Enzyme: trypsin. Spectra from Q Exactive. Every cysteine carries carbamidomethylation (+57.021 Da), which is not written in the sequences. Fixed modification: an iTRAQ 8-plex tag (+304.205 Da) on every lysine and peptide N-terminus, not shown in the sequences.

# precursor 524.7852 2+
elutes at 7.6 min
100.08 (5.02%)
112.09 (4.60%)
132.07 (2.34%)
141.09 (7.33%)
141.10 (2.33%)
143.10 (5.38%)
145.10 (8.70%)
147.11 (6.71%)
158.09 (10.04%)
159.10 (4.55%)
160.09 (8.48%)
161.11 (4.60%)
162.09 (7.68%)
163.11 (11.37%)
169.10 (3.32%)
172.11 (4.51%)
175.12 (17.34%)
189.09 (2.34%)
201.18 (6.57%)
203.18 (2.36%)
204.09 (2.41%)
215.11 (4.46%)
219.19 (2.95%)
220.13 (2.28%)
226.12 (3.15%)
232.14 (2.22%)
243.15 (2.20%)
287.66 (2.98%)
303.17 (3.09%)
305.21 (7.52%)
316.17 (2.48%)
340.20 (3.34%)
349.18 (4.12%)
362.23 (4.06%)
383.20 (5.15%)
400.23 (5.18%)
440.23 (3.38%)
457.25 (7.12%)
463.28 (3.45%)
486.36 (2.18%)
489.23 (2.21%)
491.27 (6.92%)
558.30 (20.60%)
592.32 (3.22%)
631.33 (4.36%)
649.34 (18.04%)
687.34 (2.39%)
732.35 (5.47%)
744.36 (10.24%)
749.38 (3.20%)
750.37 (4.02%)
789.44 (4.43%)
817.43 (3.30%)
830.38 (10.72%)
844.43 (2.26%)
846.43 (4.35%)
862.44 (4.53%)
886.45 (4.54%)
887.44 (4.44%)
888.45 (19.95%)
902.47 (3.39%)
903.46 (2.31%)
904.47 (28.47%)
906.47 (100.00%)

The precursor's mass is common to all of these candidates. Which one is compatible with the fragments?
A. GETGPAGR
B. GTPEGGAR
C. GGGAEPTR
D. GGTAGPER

A - GETGPAGR. Matched b and y ions per candidate: 12 for A, 6 for B, 3 for C and 3 for D.

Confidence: 0.99
Identified fragments: imm. R-NH3 (112.09), y1-NH3 (158.09), y1 (175.12), y2-NH3 (215.11), internal GPA (226.12), y2 (232.14), y3 (303.17), b1 (362.23), y4-NH3 (383.20), y4 (400.23), y5-NH3 (440.23), y5 (457.25), a2 (463.28), b2 (491.27), y6 (558.30), b3 (592.32), b4-H2O (631.33), b4 (649.34), y7 (687.34), a6 (789.44), b6 (817.43)